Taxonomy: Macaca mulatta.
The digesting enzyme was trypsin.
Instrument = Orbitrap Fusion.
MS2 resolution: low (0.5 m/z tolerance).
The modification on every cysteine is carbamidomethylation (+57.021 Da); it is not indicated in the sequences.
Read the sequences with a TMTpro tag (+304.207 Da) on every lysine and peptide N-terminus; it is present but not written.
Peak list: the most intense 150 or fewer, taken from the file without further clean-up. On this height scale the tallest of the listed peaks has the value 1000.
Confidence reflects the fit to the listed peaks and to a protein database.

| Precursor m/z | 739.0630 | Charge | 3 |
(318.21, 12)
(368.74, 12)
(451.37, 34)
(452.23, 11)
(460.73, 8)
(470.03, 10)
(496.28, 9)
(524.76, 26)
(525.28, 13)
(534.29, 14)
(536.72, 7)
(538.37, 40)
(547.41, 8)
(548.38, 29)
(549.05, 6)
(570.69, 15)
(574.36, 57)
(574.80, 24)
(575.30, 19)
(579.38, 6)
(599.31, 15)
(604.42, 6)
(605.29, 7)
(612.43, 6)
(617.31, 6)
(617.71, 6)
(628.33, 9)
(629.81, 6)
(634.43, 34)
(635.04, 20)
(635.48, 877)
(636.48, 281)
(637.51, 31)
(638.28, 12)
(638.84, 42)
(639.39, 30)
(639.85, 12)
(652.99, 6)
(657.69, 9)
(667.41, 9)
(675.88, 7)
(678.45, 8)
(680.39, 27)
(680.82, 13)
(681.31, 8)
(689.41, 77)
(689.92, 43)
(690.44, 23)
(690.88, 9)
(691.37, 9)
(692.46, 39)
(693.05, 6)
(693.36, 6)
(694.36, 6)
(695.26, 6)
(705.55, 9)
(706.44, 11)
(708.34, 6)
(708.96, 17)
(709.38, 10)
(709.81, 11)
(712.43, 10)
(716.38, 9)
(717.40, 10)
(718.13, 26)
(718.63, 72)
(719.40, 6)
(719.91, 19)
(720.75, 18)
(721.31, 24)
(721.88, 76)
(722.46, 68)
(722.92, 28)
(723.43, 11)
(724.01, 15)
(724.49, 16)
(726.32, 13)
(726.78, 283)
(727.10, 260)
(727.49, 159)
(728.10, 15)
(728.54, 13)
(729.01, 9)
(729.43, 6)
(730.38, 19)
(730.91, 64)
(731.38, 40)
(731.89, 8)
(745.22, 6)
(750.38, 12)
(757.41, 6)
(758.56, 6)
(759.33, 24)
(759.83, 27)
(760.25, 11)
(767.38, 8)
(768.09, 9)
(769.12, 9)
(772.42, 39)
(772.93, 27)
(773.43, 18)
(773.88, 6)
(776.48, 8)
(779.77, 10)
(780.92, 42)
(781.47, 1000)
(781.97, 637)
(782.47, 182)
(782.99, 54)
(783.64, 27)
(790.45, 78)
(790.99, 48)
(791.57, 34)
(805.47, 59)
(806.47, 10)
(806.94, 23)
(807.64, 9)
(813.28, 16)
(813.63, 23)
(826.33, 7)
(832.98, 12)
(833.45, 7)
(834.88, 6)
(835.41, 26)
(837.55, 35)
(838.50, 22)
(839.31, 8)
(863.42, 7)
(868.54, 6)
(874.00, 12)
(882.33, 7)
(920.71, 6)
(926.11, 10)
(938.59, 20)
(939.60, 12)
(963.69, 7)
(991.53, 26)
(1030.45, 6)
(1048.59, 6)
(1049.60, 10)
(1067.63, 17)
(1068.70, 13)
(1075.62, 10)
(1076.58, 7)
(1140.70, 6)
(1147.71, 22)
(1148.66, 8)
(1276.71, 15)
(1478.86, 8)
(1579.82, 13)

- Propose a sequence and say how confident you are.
  1. DGNSVNTGVETTTPSK (99%)

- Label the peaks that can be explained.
  451.37  y1
452.23  y1 M+1
538.37  y2
574.36  b3-NH3
635.48  y3
636.48  y3 M+1
639.39  b10²⁺
689.92  b11²⁺
731.38  b12-H2O²⁺
759.33  b5-H2O
781.97  b13-H2O²⁺
790.99  b13²⁺
837.55  y5
838.50  y5 M+1

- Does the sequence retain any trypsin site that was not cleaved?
  None.

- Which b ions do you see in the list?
  b10, b11 and b13.